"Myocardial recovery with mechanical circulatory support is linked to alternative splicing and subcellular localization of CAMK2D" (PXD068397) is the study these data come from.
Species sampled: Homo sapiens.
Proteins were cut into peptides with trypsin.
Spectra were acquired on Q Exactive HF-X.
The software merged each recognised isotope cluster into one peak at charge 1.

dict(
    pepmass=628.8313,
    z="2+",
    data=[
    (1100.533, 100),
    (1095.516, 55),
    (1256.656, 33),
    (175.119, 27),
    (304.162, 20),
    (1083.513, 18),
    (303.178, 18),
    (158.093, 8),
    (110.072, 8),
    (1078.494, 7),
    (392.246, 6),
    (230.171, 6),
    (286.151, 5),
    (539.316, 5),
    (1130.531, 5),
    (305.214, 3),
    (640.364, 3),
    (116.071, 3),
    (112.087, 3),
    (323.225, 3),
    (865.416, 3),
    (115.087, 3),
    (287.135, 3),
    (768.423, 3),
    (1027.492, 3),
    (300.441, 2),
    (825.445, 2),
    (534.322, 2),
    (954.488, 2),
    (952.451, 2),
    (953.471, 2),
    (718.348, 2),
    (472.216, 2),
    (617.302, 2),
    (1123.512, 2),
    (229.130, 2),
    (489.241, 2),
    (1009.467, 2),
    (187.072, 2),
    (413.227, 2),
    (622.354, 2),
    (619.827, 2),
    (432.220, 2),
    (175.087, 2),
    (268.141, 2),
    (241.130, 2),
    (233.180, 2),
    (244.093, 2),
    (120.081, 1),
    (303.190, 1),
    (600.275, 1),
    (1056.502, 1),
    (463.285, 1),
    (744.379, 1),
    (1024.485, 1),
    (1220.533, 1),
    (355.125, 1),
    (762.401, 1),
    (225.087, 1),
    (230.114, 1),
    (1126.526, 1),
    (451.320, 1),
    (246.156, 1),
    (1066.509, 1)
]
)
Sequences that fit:
1) (tmtpro)-SFTQGEGAR [0.99]
Molecular formula: C47[13C]7H86N14[15N]2O18; Matched intensity: 35%; Source protein: Matrilin-2 (MATN2, O00339); Position in protein: 745-753; Taxon: Homo sapiens; Residues whose order the peaks leave open: none
Assignments: y1+ 175.119, y2+ 246.156, y3+ 303.178, y4+ 432.220, y5+ 489.241, y6+ 617.302, y7+ 718.348, y8+ 865.416, b1+ 392.246, b2+ 539.316, b3+ 640.364, b4+ 768.423, b5+ 825.445, b6+ 954.488, y1-NH3+ 158.093, y2-NH3+ 229.130, y3-NH3+ 286.151, y5-NH3+ 472.216, y6-NH3+ 600.275, b3-H2O+ 622.354, prec-H2O++ 619.827, prec+ 1256.656, internal GEG 244.093, internal TQG 287.135, Imm-R-NH3 112.087, Imm-F 120.081, cleaved tag 305.214